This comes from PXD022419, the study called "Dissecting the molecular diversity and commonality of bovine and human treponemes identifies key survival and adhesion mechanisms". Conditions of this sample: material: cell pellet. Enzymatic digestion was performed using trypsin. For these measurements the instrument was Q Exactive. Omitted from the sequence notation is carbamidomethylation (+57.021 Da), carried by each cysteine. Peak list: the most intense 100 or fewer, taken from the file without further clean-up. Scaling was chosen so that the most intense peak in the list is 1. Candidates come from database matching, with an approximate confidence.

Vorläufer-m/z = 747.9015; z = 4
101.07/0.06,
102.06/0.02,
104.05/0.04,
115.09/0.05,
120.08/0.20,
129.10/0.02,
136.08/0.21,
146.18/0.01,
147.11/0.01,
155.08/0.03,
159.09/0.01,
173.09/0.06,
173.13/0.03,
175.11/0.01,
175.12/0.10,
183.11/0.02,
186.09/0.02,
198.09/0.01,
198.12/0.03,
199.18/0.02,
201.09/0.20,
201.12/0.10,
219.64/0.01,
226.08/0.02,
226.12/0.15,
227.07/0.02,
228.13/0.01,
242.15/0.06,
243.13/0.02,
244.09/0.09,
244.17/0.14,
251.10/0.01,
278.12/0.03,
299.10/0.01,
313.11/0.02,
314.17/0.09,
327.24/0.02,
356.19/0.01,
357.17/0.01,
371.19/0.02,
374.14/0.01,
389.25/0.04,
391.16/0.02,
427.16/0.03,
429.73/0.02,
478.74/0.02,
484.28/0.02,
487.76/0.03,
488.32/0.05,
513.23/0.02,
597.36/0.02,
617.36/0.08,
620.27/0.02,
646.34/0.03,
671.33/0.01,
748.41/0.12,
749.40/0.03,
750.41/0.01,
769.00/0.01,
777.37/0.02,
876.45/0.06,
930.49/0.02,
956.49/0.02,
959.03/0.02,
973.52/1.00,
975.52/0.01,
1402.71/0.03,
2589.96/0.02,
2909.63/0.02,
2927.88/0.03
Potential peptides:
1. AELLGLGQSLIYSIQDSNIPQMEVTLR (confidence 90%)
Precursor mass error: +4.4 ppm
Matched intensity: 69%
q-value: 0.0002
Observed mass: 2987.577 Da
Assigned peaks: [(101.07, "imm. Q"), (102.06, "imm. E"), (104.05, "imm. M"), (136.08, "imm. Y"), (173.09, "a2"), (173.13, "internal-SL-CO"), (175.12, "y1"), (183.11, "internal-SL-H2O"), (186.09, "internal-GQ"), (198.12, "internal-PQ-CO"), (201.09, "b2"), (201.12, "internal-SL"), (226.12, "internal-PQ"), (228.13, "internal-NI"), (242.15, "internal-IQ"), (243.13, "internal-EL"), (244.09, "internal-QD"), (251.10, "internal-YS"), (314.17, "b3"), (356.19, "internal-GLGQ"), (389.25, "y3"), (429.73, "y7-H2O(2+)"), (478.74, "y8-NH3(2+)"), (484.28, "b5"), (488.32, "y4"), (597.36, "b6"), (617.36, "y5"), (956.49, "y8-NH3"), (973.52, "y8"), (1402.71, "y12")]